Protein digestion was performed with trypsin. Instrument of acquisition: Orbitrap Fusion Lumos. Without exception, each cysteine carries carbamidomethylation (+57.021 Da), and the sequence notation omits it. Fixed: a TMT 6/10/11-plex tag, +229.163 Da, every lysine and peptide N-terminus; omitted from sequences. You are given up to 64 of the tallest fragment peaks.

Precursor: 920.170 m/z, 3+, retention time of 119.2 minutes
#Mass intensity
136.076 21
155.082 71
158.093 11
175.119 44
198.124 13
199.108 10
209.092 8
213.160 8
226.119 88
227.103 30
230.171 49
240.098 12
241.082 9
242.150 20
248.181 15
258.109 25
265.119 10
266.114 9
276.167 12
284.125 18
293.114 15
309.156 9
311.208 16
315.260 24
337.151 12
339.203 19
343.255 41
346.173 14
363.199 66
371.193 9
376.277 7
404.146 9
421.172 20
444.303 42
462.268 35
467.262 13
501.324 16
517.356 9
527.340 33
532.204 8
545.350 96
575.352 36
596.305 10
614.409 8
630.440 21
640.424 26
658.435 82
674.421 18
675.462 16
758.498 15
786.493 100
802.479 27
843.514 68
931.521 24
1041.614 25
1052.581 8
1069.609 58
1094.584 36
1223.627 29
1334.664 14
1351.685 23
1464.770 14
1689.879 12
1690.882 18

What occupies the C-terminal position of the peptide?
Arginine (R).

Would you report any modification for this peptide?
No modifications to list.

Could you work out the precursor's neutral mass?
The expression (m/z − 1.00728) × 3 evaluates to 2757.488 Da.

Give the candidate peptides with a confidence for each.
ITTIQGPEPGALQEYEQVLVSTR (confidence 99%)

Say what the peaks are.
175.119 is y1 | 276.167 is y2 | 363.199 is y3 | 462.268 is y4 | 575.352 is y5 | 674.421 is y6 | 802.479 is y7 | 931.521 is y8 | 1094.584 is y9 | 1223.627 is y10 | 1351.685 is y11 | 1464.770 is y12 | 1689.879 is y15 | 343.255 is b1 | 444.303 is b2 | 545.350 is b3 | 658.435 is b4 | 786.493 is b5 | 843.514 is b6 | 1069.609 is b8 | 158.093 is y1-NH3 | 346.173 is y3-NH3 | 1334.664 is y11-NH3 | 527.340 is b3-H2O | 640.424 is b4-H2O | 1052.581 is b8-NH3 | 315.260 is a1 | 517.356 is a3 | 630.440 is a4 | 758.498 is a5 | 1041.614 is a8 | 155.082 is int GP | 199.108 is int PE-CO | 209.092 is int PE-H2O | 213.160 is int VL | 226.119 is int PGA | 227.103 is int PE | 240.098 is int QE-H2O | 242.150 is int IQ | 258.109 is int QE | 265.119 is int EY-CO | 266.114 is int GPE-H2O | 284.125 is int GPE | 293.114 is int EY | 339.203 is int PGAL | 371.193 is int LQE | 421.172 is int QEY | 467.262 is int PGALQ | 596.305 is int PGALQE | 136.076 is imm(Y) | 230.171 is intact tag | 1690.882 is y15 iso1